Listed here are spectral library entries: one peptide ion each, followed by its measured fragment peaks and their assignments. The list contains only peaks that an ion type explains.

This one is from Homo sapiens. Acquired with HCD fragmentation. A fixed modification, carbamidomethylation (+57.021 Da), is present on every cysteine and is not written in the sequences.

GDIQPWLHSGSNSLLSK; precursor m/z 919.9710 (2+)
101.071: 55% = immonium Q
110.071: 50% = immonium H
129.102: 57% = y1-H2O+
130.086: 26% = y1-NH3+
147.112: 50% = y1+
216.137: 22% = y2-H2O+
234.144: 94% = y2+
242.149: 67% = int(IQ)
256.144: 20% = int(PW-CO)
258.145: 16% = a3+
284.138: 59% = int(PW)
286.138: 75% = b3+
347.227: 57% = y3+
397.224: 31% = int(PWL)
414.198: 14% = b4+
534.281: 7% = int(PWLH)
661.386: 6% = y6+
704.871: 15% = y13-NH3++
713.377: 91% = y13++
768.402: 22% = y14-H2O++
768.900: 33% = y14-NH3++
805.441: 25% = y8+
810.416: 16% = b7+
892.472: 61% = y9+
910.971: 18% = precursor-H2O++
911.470: 30% = precursor-H2O++ M+1
947.474: 16% = b8+
1011.524: 8% = y10-H2O+
1029.529: 100% = y10+
1142.606: 36% = y11+
1328.681: 9% = y12+
1361.629: 20% = b13-H2O+
1362.625: 22% = b13-H2O+ M+1
1408.719: 16% = y13-NH3+
1425.742: 86% = y13+
1474.693: 17% = b14-H2O+
Confidence: 99%

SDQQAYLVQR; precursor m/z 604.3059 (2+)
136.076: 6% = immonium Y
175.071: 9% = a2+
175.119: 30% = y1+
203.066: 12% = b2+
257.124: 7% = int(QQ)
303.176: 14% = y2+
331.124: 8% = b3+
402.246: 38% = y3+
515.330: 47% = y4+
678.390: 78% = y5+
749.430: 100% = y6+
877.495: 29% = y7+
Confidence: 99%

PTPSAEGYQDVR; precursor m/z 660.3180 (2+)
136.076: 2% = immonium Y
157.098: 4% = int(PS-CO)
171.114: 30% = a2+
175.120: 5% = y1+
181.097: 4% = b2-H2O+
185.093: 13% = int(PS)
199.109: 25% = b2+
238.119: 4% = int(PSA-H2O)
256.131: 3% = int(PSA)
274.188: 53% = y2+
385.173: 11% = int(PSAE)
561.268: 100% = y10++
611.785: 10% = y11++
737.356: 31% = y6+
866.407: 16% = y7+
937.439: 32% = y8+
1024.471: 30% = y9+
1121.531: 61% = y10+
Confidence: 99%

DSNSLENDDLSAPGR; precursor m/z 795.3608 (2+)
173.130: 3% = int(SL-CO)
174.089: 2% = int(SN-CO)
175.072: 3% = a2+
175.120: 8% = y1+
184.073: 3% = int(SN-H2O)
185.057: 1% = b2-H2O+
201.125: 4% = int(SL)
202.084: 10% = int(SN)
203.068: 6% = b2+
232.142: 4% = y2+
243.135: 1% = int(LE)
289.116: 3% = a3+
297.158: 1% = int(NSL-H2O)
299.101: 7% = b3-H2O+
312.168: 7% = y3-NH3+
315.170: 3% = int(NSL)
317.111: 7% = b3+
329.195: 100% = y3+
341.112: 2% = int(END-H2O)
357.179: 3% = int(LEN)
359.122: 6% = int(END)
386.133: 26% = b4-H2O+
400.233: 31% = y4+
404.144: 20% = b4+
472.207: 9% = int(LEND)
487.266: 35% = y5+
489.234: 3% = a5+
499.218: 10% = b5-H2O+
517.231: 5% = b5+
600.351: 21% = y6+
628.267: 3% = b6-H2O+
629.247: 3% = b6-NH3+
646.274: 3% = b6+
715.379: 18% = y7+
743.290: 1% = b7-NH3+
786.850: 1% = precursor-NH3++
830.405: 17% = y8+
858.315: 1% = b8-NH3+
927.429: 5% = y9-NH3+
944.449: 48% = y9+
990.374: 1% = b9+
1055.483: 9% = y10-H2O+
1073.493: 66% = y10+
1169.553: 1% = y11-NH3+
1186.581: 19% = y11+
1256.587: 3% = y12-NH3+
1273.610: 12% = y12+
Confidence: 99%